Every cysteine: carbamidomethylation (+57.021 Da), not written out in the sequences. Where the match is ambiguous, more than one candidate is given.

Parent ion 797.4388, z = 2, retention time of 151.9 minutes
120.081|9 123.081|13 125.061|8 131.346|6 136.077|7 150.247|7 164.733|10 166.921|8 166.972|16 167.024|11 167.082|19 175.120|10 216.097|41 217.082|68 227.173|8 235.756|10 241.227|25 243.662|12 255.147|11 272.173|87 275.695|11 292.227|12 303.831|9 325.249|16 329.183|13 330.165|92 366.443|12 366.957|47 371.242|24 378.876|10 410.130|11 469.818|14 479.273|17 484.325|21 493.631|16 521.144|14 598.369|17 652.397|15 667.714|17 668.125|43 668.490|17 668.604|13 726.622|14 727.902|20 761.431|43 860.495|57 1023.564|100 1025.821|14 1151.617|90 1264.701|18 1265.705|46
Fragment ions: y1 +R at 175.120 | y2 +P at 272.173 | y3 +V at 371.242 | y4 +L at 484.325 | y5 +N at 598.369 | y6 +Y at 761.431 | y7 +V at 860.495 | y8 +Y at 1023.564 | y9 +Q at 1151.617 | y10 +L at 1264.701 | b2 +SQ[+0.9840] at 217.082 | b3 +L at 330.165 | y2-NH3 at 255.147 | Imm-Y at 136.077
Possible peptides:
1. SQ[+0.9840]LLQYVYNLVPR (high, 99%)
Calculated mass: 1592.8562 Da; Mass error: +4.3 ppm; Explained intensity: 52%; Cleavages seen: 11 of 12; Observed mass: 1592.863 Da; Order not shown by the fragments: S1-Q2

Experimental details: The sample was taken from Homo sapiens. Sample details: run type: fraction series; strain: HEK293; material: cells; dose: 25 µg peptide; fraction: 06. Protein cleavage by trypsin. Note that fragmentation was by HCD.